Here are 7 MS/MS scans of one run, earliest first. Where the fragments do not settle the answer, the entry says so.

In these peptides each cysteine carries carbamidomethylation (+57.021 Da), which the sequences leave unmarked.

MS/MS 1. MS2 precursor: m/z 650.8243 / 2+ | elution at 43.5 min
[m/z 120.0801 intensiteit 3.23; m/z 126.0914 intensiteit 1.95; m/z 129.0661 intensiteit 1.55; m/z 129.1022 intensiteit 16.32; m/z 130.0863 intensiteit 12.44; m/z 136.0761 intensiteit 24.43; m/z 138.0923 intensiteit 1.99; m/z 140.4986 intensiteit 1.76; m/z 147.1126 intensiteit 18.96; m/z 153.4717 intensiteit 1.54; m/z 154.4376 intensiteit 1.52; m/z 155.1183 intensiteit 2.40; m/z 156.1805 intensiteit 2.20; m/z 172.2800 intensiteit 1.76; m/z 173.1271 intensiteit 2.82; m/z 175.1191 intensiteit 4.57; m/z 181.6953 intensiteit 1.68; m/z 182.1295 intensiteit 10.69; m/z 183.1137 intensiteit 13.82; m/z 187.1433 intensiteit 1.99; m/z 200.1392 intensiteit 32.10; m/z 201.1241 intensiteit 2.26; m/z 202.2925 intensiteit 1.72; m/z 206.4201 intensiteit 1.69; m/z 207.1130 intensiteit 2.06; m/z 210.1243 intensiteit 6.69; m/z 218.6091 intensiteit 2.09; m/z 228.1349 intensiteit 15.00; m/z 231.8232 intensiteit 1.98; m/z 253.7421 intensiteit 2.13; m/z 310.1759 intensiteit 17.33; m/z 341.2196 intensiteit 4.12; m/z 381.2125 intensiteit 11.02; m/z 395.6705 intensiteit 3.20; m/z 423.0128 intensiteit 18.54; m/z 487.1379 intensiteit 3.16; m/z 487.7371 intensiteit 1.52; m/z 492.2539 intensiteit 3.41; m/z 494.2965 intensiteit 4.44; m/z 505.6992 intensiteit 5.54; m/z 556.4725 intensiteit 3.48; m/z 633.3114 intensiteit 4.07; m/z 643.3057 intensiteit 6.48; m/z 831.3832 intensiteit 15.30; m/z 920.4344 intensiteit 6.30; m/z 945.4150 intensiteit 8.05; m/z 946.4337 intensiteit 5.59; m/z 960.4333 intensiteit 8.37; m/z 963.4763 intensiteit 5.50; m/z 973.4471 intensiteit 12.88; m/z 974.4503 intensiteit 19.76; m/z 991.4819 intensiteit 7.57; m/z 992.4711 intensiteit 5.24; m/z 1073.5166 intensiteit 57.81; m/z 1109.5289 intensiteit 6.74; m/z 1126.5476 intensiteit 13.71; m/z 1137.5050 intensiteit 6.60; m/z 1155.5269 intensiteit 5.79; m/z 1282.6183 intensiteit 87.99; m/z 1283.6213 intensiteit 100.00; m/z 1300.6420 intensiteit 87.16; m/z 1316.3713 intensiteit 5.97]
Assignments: 1300.6420 [precursor] | 1073.5166 [y9] | 200.1392 [a2] | 136.0761 [Y immonium] | 974.4503 [b9-NH3] | 147.1126 [y1] | 310.1759 [y2] | 129.1022 [y1-H2O] | 831.3832 [y7] | 228.1349 [b2] | 973.4471 [b9-H2O] | 130.0863 [y1-NH3] | 381.2125 [y3] | 960.4333 [y8] | 991.4819 [b9] | 210.1243 [b2-H2O] | 1137.5050 [b10-NH3] | 920.4344 [b8] | 963.4763 [a9] | 494.2965 [y4] | 341.2196 [b3]
Hits: {"QVLEGEEIAYK with a sodium ion in place of a proton (+21.982 Da); the site is not settled": "90%"}
Protein match: Lamin-B2 (LMNB2, Q03252)
Species: Homo sapiens
Precursor neutral mass: 1299.634 Da

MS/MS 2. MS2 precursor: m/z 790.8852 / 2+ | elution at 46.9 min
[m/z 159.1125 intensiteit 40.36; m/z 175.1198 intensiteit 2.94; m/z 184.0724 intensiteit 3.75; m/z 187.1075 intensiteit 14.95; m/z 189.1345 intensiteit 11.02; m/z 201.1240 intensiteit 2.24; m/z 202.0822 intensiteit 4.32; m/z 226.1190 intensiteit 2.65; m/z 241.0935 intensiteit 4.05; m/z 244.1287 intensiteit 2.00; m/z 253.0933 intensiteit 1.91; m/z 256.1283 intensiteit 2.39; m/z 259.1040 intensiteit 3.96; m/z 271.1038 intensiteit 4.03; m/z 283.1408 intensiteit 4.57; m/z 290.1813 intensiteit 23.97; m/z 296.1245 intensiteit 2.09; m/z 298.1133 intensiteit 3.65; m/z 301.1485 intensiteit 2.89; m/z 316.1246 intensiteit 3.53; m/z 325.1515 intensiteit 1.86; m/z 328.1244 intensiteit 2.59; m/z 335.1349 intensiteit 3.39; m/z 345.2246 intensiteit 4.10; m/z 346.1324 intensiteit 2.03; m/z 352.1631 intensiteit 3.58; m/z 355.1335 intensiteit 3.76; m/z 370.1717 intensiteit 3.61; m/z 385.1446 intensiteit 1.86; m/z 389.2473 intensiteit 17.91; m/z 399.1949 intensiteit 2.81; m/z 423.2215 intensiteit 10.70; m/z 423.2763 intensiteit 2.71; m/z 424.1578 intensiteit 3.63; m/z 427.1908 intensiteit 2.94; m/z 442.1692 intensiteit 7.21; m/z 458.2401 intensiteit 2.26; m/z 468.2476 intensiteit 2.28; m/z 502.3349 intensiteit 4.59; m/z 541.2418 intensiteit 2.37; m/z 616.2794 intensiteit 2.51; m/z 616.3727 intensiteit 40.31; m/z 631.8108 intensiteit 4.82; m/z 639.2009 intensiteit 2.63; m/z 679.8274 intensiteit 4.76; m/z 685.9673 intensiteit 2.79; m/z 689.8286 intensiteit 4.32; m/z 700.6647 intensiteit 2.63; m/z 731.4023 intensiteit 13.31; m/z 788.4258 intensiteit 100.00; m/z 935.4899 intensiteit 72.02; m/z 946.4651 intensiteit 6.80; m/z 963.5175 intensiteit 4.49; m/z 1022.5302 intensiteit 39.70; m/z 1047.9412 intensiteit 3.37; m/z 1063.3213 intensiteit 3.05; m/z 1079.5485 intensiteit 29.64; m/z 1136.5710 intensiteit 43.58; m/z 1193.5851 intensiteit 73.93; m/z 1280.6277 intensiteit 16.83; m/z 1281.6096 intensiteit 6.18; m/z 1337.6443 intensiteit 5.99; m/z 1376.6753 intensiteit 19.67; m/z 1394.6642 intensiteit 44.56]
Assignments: 788.4258 [y7] | 1193.5851 [y12] | 935.4899 [y8] | 1394.6642 [y15] | 1136.5710 [y11] | 159.1125 [a2] | 616.3727 [y5] | 1022.5302 [y9] | 1079.5485 [y10] | 290.1813 [y2] | 389.2473 [y3] | 1280.6277 [y13] | 187.1075 [b2] | 731.4023 [y6] | 189.1345 [y1] | 1337.6443 [y14] | 631.8108 [y13-H2O++] | 502.3349 [y4] | 283.1408 [b4-H2O] | 202.0822 [int(GGS)] | 259.1040 [int(GGSG)] | 184.0724 [int(GGS-H2O)] | 370.1717 [b5-H2O] | 427.1908 [b6-H2O] | 301.1485 [b4] | 226.1190 [b3-H2O] | 541.2418 [b8-H2O] | 468.2476 [y8++] | 201.1240 [int(VT)] | 244.1287 [b3]
Hits: {"SVGGSGGGSFGDNLVTR[Methyl]": "90%"}
Modified residues: methylation on R17
Backbone bonds with an ion: 15 of 16
Precursor neutral mass: 1579.756 Da
Order not shown by the fragments: S1-V2

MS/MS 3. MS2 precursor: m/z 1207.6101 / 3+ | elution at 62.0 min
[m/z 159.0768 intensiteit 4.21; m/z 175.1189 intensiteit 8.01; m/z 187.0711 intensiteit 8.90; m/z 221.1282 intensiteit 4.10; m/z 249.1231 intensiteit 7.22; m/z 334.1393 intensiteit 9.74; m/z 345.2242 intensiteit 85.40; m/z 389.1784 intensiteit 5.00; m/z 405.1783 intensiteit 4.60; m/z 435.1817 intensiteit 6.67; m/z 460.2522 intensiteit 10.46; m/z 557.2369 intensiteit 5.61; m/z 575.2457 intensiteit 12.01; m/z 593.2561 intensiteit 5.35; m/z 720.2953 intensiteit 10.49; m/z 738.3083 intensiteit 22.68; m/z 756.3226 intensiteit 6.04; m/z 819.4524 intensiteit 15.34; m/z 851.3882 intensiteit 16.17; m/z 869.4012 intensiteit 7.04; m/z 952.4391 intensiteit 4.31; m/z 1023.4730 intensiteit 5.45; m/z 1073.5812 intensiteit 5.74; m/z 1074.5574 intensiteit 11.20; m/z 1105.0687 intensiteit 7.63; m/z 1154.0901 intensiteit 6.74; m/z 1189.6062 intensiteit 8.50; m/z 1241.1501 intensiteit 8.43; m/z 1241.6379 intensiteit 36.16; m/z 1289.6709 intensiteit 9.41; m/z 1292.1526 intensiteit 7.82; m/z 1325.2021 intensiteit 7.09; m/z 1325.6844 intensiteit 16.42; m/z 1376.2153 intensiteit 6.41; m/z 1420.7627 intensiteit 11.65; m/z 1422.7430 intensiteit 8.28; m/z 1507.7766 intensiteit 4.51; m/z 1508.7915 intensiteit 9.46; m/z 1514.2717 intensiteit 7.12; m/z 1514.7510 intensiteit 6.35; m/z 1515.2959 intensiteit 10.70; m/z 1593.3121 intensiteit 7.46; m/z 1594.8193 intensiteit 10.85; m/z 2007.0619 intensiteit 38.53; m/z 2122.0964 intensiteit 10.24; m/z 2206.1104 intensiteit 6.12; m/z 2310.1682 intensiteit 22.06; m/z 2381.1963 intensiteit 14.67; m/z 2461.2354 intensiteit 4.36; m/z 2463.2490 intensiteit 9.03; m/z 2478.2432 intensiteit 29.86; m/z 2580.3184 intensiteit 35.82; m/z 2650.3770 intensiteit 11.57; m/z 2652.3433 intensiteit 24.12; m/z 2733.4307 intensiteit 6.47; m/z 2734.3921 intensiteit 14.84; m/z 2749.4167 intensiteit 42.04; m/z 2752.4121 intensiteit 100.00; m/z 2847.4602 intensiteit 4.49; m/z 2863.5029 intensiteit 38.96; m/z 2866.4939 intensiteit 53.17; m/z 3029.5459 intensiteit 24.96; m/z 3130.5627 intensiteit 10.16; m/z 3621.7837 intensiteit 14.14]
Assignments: 2752.4121 [y25] | 345.2242 [y2] | 2007.0619 [y17] | 2580.3184 [y23] | 738.3083 [b7-H2O] | 851.3882 [b8-H2O] | 2734.3921 [y25-H2O] | 575.2457 [b6-H2O] | 1420.7627 [y12] | 334.1393 [b3] | 2463.2490 [y22-H2O] | 187.0711 [b2] | 1241.1501 [y22++] | 175.1189 [y1] | 249.1231 [int(FT)] | 869.4012 [b8] | 435.1817 [b4] | 756.3226 [b7] | 1073.5812 [y9] | 1023.4730 [b10-H2O] | 593.2561 [b6] | 1507.7766 [y13] | 2847.4602 [y26-H2O] | 952.4391 [b9-H2O] | 159.0768 [a2] | 221.1282 [int(FT-CO)]
Hits: {"GEFTGTYITAVTATSNEIKESPLHGTQNTINK[Acetyl]R": "30%"}
Precursor neutral mass: 3619.808 Da

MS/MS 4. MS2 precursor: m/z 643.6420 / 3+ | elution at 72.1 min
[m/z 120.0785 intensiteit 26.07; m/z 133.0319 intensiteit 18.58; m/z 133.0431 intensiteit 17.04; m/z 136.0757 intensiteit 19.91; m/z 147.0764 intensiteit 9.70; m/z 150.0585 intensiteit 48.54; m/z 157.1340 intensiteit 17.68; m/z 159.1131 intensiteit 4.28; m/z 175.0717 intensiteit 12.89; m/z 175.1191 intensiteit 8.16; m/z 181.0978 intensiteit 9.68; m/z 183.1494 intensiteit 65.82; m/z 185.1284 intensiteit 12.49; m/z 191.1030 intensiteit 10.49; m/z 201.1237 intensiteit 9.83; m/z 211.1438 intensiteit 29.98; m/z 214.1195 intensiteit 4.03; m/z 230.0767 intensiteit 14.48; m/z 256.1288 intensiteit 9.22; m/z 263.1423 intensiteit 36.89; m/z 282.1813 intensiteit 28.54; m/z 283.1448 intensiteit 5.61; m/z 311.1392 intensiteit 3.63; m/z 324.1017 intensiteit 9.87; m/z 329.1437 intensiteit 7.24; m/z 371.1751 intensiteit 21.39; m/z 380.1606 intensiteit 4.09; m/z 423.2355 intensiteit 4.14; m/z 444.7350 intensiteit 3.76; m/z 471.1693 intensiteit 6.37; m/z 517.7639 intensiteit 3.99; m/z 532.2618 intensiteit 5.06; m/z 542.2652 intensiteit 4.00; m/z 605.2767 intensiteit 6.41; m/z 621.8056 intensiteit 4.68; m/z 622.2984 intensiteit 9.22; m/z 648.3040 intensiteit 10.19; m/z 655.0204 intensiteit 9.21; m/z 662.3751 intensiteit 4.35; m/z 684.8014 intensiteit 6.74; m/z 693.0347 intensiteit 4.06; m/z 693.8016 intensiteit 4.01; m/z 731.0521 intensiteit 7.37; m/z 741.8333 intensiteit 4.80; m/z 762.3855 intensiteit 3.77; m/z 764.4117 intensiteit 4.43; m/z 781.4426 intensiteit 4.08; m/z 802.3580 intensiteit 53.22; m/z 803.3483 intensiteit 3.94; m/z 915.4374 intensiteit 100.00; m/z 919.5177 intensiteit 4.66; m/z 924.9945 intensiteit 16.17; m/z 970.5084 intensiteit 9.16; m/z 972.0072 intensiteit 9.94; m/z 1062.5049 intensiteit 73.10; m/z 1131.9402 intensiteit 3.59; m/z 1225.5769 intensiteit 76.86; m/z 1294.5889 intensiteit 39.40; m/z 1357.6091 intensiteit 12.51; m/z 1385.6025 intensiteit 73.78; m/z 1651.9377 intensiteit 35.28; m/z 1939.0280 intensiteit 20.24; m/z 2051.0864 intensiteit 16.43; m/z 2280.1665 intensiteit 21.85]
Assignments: 915.4374 [b8] | 1225.5769 [b10] | 1385.6025 [b11] | 1062.5049 [b9] | 183.1494 [int(PI-CO)] | 802.3580 [b7] | 150.0585 [y1] | 263.1423 [y2] | 211.1438 [int(PI)] | 282.1813 [int(PIA)] | 120.0785 [F immonium] | 371.1751 [int(CPI)] | 136.0757 [Y immonium] | 157.1340 [int(IA-CO)] | 133.0431 [C(cam) immonium] | 1357.6091 [a11] | 185.1284 [int(IA)] | 324.1017 [int(YC)] | 684.8014 [b11-NH3++] | 471.1693 [int(FYC)] | 283.1448 [int(FY-CO)] | 741.8333 [b12++] | 311.1392 [int(FY)]
Hits: {"VHHANENIFYCPIAIM": "99%"}
Modified residues: only the fixed ones
Backbone bonds with an ion: 8 of 15
Protein match: Ovalbumin (SERPINB14, P01012)
Species: Gallus gallus
Precursor neutral mass: 1927.904 Da
Order not shown by the fragments: V1-N7, I13-A14

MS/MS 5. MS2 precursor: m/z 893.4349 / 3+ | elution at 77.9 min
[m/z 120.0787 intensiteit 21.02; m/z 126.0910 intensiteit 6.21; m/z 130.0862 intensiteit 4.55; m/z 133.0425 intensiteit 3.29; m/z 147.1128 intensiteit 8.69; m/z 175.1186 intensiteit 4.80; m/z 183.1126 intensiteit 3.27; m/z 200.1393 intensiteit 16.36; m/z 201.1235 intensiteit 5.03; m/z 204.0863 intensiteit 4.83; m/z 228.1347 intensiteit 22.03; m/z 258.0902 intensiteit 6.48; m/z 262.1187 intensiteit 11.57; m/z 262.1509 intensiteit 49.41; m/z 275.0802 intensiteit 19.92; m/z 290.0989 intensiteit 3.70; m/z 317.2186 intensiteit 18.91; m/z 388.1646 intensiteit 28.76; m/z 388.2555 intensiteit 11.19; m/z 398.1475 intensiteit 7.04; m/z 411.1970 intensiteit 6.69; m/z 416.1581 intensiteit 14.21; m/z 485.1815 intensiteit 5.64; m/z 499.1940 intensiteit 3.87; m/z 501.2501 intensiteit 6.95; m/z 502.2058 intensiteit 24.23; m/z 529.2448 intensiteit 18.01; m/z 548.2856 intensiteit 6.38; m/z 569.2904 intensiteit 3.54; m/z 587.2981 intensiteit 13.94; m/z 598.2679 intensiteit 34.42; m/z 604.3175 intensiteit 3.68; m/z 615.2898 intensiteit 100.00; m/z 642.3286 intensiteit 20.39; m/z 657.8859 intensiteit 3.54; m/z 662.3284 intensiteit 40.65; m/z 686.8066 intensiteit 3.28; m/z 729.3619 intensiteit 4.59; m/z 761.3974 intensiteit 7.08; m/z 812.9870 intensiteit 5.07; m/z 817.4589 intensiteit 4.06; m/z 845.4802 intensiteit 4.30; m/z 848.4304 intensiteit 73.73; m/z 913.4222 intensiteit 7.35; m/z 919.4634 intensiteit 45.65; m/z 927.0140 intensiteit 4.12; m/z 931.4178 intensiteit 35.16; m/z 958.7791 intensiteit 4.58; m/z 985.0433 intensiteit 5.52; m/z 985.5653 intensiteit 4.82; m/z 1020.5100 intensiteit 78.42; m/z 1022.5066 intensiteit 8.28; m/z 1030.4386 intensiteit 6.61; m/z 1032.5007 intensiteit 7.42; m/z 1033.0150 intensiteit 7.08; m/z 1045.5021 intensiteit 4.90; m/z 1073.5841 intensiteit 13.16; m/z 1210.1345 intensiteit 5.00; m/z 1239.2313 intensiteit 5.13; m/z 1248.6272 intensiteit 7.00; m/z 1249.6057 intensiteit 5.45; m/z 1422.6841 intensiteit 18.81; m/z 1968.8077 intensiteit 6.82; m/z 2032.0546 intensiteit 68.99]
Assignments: 615.2898 [b5] | 1020.5100 [y9] | 848.4304 [y7] | 919.4634 [y8] | 662.3284 [y5] | 598.2679 [b5-NH3] | 388.1646 [b3] | 502.2058 [b4] | 228.1347 [b2] | 642.3286 [int(PCSALL)] | 275.0802 [int(CN)] | 317.2186 [y2] | 1422.6841 [y13] | 529.2448 [int(PCSAL)] | 200.1393 [a2] | 416.1581 [int(PCSA)] | 587.2981 [a5] | 388.2555 [y3] | 147.1128 [y1] | 1032.5007 [y19++] | 761.3974 [y6] | 1248.6272 [y11] | 501.2501 [int(LCNI)] | 1030.4386 [b9] | 258.0902 [int(PC)] | 548.2856 [y4] | 126.0910 [K(ac)-NH3 immonium] | 485.1815 [b4-NH3] | 201.1235 [int(LS)] | 130.0862 [y1-NH3] | 290.0989 [int(SSD)] | 133.0425 [C(cam) immonium] | 183.1126 [int(LS-H2O)]
Hits: {"NLCNIPCSALLSSDITASVNCAK[Acetyl]K": "90%"}
Modified residues: acetylation on K23
Backbone bonds with an ion: 16 of 23
Protein match: Lysozyme C (LYZ, P00698)
Species: Gallus gallus
Precursor neutral mass: 2677.283 Da
Order not shown by the fragments: N1-L2, P6-A9, D14-I15

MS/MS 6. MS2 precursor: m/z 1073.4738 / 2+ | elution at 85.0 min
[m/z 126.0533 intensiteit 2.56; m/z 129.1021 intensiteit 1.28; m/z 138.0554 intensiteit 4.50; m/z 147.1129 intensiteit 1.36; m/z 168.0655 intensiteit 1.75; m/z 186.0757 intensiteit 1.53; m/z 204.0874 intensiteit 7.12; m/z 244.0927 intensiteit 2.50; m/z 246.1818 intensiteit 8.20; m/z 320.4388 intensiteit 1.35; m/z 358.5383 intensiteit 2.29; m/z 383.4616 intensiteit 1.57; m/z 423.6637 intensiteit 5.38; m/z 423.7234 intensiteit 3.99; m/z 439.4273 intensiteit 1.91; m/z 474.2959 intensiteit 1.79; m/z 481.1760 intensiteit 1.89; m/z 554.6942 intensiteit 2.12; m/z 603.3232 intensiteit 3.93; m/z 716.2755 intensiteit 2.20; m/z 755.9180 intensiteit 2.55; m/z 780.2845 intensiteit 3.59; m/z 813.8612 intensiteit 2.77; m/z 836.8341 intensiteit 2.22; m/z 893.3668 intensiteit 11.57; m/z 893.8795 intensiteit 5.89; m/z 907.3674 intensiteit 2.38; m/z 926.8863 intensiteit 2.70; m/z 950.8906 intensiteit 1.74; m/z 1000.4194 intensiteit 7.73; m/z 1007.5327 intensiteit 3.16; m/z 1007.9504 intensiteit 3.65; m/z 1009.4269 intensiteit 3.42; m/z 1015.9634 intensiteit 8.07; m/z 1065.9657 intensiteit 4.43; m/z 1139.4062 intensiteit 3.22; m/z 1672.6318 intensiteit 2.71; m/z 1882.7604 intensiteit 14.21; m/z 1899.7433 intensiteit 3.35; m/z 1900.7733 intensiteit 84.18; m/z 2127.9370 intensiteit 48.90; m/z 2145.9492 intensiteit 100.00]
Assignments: 2145.9492 [precursor] | 1900.7733 [b15] | 1882.7604 [b15-H2O] | 246.1818 [y2] | 1015.9634 [y16++] | 1139.4062 [b9] | 1007.5327 [y8] | 244.0927 [b2] | 474.2959 [y4] | 147.1129 [y1] | 129.1021 [y1-H2O]
Hits: {"DQMQQQLNDYEQLLDVK plus a calcium ion in place of two protons (+37.947 Da), site not determined": "40%"}
Precursor neutral mass: 2144.933 Da

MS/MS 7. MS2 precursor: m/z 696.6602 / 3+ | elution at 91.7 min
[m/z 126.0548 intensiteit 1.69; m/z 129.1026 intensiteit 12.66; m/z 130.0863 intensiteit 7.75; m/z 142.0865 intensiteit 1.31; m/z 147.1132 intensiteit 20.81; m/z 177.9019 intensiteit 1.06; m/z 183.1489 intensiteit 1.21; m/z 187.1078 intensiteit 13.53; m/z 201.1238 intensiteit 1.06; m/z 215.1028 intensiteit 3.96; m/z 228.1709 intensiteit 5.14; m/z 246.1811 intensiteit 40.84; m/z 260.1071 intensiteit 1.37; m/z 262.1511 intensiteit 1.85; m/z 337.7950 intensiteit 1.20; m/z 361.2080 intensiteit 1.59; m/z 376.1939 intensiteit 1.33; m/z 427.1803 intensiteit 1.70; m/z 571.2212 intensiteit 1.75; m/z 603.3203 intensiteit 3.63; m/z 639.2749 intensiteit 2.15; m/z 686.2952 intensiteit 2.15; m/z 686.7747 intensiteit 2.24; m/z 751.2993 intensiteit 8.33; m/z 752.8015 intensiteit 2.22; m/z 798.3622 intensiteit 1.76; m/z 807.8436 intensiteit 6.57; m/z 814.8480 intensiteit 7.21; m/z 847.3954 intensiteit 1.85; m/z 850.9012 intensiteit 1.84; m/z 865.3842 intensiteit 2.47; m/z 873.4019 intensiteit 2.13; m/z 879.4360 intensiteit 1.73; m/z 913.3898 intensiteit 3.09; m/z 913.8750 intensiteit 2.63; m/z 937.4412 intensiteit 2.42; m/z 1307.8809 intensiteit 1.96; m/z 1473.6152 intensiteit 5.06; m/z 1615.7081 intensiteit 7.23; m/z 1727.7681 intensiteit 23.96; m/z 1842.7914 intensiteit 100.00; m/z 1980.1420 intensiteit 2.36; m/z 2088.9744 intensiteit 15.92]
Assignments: 1842.7914 [b15] | 246.1811 [y2] | 1727.7681 [b14] | 147.1132 [y1] | 187.1078 [a2] | 129.1026 [y1-H2O] | 130.0863 [y1-NH3] | 228.1709 [y2-H2O] | 215.1028 [b2] | 937.4412 [y15++] | 361.2080 [y3] | 260.1071 [int(MQ)]
Hits: {"DVMQQQLAEYQELLDVK, carrying a calcium ion in place of two protons (+37.947 Da) at an undetermined site": "40%"}
Precursor neutral mass: 2086.959 Da

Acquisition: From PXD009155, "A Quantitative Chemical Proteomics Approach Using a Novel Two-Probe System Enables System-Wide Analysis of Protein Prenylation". Species listed for the study: Homo sapiens and Mus musculus. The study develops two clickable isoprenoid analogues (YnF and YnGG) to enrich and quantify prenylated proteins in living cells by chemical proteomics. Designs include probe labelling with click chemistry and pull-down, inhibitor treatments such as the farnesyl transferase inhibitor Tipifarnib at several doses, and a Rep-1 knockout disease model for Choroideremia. Proteolysis: trypsin. Spectra from Q Exactive.